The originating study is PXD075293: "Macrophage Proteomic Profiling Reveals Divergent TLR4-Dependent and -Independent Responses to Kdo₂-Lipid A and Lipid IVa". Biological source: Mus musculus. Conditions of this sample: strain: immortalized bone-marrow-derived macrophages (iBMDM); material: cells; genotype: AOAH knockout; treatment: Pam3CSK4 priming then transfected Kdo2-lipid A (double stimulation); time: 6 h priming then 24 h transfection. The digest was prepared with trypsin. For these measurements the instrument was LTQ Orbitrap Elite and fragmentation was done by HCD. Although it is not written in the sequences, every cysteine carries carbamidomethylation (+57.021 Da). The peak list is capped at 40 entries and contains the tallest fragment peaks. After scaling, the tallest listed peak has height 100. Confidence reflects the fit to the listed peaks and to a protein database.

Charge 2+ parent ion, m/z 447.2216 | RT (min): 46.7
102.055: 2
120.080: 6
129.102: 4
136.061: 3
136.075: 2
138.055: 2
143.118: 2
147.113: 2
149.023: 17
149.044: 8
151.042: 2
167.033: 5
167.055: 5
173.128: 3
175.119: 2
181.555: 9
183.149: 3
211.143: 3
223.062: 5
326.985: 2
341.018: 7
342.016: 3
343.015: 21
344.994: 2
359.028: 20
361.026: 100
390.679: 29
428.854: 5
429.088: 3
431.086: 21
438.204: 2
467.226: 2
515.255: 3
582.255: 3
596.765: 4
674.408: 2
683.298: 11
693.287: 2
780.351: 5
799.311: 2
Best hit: LPTDYER (confident)
Monoisotopic mass: 892.4290 Da
Matched intensity: 19%
Bonds covered: 5 of 6
Protein's organism: Mus musculus
Measured neutral mass: 892.429 Da
Assigned peaks: 390.679 -> y6++ | 683.298 -> y5 | 780.351 -> y6 | 582.255 -> y4 | 211.143 -> b2 | 183.149 -> a2 | 136.075 -> immonium Y | 175.119 -> y1 | 102.055 -> immonium E | 467.226 -> y3